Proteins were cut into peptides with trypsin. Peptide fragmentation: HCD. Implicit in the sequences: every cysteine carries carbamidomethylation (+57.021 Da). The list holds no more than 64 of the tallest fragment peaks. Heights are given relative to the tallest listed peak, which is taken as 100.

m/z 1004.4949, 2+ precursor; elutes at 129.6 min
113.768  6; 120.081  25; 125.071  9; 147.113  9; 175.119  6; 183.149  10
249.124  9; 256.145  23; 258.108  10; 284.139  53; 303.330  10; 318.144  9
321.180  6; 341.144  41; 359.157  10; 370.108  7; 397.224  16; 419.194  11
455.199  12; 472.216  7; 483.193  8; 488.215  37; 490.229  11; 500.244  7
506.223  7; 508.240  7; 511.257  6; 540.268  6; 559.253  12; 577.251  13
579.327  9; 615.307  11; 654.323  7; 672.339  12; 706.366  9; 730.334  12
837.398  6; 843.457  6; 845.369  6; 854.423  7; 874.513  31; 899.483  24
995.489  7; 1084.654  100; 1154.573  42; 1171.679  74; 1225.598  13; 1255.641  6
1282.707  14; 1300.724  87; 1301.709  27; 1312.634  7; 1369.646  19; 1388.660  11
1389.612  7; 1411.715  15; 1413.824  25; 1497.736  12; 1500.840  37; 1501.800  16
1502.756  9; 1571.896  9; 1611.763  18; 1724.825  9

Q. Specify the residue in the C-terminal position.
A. Lysine, K.

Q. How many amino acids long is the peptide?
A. It contains 19 residues.

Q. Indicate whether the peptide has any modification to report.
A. Negative.

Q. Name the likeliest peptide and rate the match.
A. PWLNGAGSAPLVDDFFSSK (confidence 0.99)

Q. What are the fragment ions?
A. F immonium 120.081 | y1 147.113 | a2 256.145 | b2 284.139 | y3 321.180 | b3 397.224 | b4 511.257 | int PLVDD 540.268 | y5 615.307 | y6 730.334 | b9-17 837.398 | y7 845.369 | b9 854.423 | precursor-18(2+) 995.489 | y10 1154.573 | y11 1225.598 | y12 1312.634 | y13 1369.646 | y15 1497.736 | y16 1611.763 | y17 1724.825

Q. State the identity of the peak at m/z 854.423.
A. Assignment for m/z 854.423: b9, i.e. the first 9 residues (PWLNGAGSA), charge 1+.

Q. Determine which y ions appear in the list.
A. y1, y3, y5, y6, y7, y10, y11, y12, y13, y15, y16 and y17.

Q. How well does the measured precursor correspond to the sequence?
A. The error is +0.7 ppm relative to the theoretical m/z of 1004.4942.